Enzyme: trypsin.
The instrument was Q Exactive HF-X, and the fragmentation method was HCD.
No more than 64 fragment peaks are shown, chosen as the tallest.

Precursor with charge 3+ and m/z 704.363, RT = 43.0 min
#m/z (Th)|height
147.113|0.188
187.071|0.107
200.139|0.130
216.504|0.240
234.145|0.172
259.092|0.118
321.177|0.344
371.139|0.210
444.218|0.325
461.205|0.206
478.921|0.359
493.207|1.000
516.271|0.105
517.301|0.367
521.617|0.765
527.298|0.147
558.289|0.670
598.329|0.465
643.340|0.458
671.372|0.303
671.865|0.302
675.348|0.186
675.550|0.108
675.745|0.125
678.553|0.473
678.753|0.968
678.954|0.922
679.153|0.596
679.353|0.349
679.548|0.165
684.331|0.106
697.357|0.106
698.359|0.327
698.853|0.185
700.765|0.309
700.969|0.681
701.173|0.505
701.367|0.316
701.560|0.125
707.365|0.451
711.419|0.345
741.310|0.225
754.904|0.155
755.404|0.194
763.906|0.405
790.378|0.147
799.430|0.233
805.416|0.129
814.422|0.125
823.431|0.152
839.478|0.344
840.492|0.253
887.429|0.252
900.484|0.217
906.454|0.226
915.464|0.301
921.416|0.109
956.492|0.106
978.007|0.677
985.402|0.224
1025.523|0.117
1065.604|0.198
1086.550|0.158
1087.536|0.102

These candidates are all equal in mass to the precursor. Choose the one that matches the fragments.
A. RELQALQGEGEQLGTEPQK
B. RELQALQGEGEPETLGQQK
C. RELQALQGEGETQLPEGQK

Choice C (RELQALQGEGETQLPEGQK). The b and y ions that match come to 9 for A, 9 for B and 12 for C.

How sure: 0.99
Identified fragments:
147.11 → y1
527.30 → b4
558.29 → y5
598.33 → b5
671.37 → y6
698.36 → prec-H2O^3
711.42 → b6
799.43 → y7
839.48 → b7
900.48 → y8
978.01 → y18^2
1025.52 → b9
1086.55 → y10